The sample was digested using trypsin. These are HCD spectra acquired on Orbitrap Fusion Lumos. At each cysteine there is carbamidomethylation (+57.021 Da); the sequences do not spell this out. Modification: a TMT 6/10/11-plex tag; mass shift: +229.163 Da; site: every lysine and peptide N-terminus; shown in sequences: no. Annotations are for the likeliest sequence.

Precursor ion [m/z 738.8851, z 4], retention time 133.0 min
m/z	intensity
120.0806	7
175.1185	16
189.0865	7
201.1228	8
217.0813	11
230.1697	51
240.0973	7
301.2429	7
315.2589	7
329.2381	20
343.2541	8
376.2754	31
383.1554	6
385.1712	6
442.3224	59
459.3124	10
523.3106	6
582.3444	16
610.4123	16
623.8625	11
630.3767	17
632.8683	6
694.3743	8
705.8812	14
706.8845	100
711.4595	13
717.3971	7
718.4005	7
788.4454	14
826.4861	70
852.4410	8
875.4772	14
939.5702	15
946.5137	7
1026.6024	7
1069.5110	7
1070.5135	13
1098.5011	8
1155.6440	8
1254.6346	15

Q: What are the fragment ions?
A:
376.28,y1+
523.31,y2+
694.37,y4+
852.44,y6+
329.24,b1+
442.32,b2+
610.41,b4+
711.46,b5+
826.49,b6+
939.57,b7+
1026.60,b8+
1155.64,b9+
459.31,y2-CH4SO+
630.38,y4-CH4SO+
788.45,y6-CH4SO+
875.48,y7-CH4SO+
946.51,y8-CH4SO+
301.24,a1+
189.09,int. ST
201.12,int. LS
217.08,int. TD
385.17,int. PATD
230.17,intact tag

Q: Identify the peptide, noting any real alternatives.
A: VIPATDLSEQISTAGTEASGTGNM[Oxidation]K
Reliability: firm

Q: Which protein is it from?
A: Alpha-1,4 glucan phosphorylase (A0A4X1SEW9), residues 657 to 681; number of other genes with the same peptide: 17.